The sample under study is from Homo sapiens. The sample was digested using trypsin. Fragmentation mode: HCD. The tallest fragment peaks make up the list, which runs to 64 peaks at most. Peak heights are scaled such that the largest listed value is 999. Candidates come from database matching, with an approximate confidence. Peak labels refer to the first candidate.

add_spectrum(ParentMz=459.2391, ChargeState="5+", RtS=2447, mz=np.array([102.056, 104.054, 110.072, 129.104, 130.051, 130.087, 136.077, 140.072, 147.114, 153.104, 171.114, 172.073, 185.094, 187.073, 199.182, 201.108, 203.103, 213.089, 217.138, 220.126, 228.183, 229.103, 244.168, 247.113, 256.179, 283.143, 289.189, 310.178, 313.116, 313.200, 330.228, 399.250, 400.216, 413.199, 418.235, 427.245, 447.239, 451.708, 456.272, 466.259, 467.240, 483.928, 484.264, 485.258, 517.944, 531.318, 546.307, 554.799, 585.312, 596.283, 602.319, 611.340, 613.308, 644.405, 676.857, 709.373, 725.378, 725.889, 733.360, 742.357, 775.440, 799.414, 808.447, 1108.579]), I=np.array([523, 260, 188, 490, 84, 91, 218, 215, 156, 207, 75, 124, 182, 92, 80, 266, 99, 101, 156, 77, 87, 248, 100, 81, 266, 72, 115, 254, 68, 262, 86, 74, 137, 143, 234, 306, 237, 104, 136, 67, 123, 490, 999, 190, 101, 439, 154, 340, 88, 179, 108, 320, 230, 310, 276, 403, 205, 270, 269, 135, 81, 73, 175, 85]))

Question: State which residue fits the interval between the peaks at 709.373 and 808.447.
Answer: The separation is 99.074, consistent with valine (V) at residue mass 99.068.

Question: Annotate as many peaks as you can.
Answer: 147.114 is y1, 310.178 is y2, 447.239 is y3, 546.307 is y4, 709.373 is y5, 808.447 is y6, 1108.579 is y9, 554.799 is y9²⁺, 611.340 is y10²⁺, 676.857 is y11²⁺, 483.928 is y12³⁺, 256.179 is b2, 313.200 is b3, 427.245 is b4, 484.264 is b5, 613.308 is b6, 742.357 is b7, 129.104 is y1-H2O, 130.087 is y1-NH3, 466.259 is b5-H2O, 467.240 is b5-NH3, 596.283 is b6-NH3, 413.199 is b8-H2O²⁺, 228.183 is a2, 399.250 is a4, 456.272 is a5, 585.312 is a6, 171.114 is IG internal, 172.073 is GN internal, 187.073 is GE internal, 201.108 is PM-CO internal, 229.103 is PM internal, 102.056 is imm. E, 104.054 is imm. M, 110.072 is imm. H, 136.077 is imm. Y

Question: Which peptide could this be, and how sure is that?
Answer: RVGNGEETPMIGDKVYVHYK
Confidence: very high

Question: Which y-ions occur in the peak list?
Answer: y1, y2, y3, y4, y5, y6, y9, y10, y11 and y12.